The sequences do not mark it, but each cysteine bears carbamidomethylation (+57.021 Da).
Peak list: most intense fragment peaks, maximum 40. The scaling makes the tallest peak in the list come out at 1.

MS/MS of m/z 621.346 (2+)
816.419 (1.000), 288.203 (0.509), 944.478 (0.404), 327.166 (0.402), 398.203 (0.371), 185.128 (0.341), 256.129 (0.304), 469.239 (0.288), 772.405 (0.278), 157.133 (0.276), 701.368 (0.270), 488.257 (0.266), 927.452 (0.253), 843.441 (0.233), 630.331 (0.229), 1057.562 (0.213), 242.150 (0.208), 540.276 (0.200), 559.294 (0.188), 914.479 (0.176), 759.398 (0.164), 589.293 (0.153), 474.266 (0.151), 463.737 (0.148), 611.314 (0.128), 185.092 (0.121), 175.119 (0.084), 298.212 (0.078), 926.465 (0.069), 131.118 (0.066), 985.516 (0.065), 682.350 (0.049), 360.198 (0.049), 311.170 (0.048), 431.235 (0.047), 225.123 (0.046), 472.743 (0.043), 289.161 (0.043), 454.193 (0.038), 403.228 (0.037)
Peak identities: 175.12 y1; 288.20 y2; 403.23 y3; 474.27 y4; 589.29 y5; 759.40 y7; 816.42 y8; 944.48 y9; 472.74 y9^2+; 1057.56 y10; 185.13 b2; 298.21 b3; 926.47 y9-H2O; 927.45 y9-NH3; 463.74 y9-H2O^2+; 157.13 a2; 242.15 IQ internal
Peptide candidates: {"AIIQGGLDADLR": "99%"}
Calculated monoisotopic mass: 1240.6776 Da | Protein match: Queuine tRNA-ribosyltransferase catalytic subunit 1 (QTRT1, Q9BXR0) | Protein positions: 199-210 | Protein's organism: Homo sapiens | Residues whose order the peaks leave open: A1-I2, G6-L7

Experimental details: Sampled organism(s): Homo sapiens. Dissociation method: HCD.